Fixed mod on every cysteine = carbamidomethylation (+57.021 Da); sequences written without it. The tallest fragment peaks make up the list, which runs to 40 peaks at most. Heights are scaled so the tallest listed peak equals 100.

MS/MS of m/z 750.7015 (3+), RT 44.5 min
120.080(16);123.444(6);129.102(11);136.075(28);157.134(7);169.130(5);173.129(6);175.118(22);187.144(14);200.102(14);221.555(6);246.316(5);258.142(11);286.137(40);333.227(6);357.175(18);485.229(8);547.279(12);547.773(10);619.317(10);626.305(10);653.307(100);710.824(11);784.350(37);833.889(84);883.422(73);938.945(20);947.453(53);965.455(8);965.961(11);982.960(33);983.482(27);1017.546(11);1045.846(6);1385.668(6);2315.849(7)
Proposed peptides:
1. DGLAQVVFDPDRAESFAAADR - fairly confident
Modifications: none | Elemental formula: C97H148N28O34 | Theoretical neutral mass: 2249.0713 Da | Error: +5.1 ppm | Matched intensity: 73% | Bond coverage: 9 of 20 | Neutral mass: 2249.083 Da
Interpreted peaks: 120.080 (imm. F); 175.118 (y1); 200.102 (int AQ); 258.142 (a3); 286.137 (b3); 357.175 (b4); 485.229 (b5); 547.279 (y10^2+); 653.307 (y12^2+); 710.824 (y13^2+); 784.350 (y14^2+); 833.889 (y15^2+); 883.422 (y16^2+); 938.945 (y17-NH3^2+); 947.453 (y17^2+); 982.960 (y18^2+)

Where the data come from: Digestion enzyme: trypsin. The measurements used Orbitrap Exploris 480 as the mass spectrometer and HCD for fragmentation.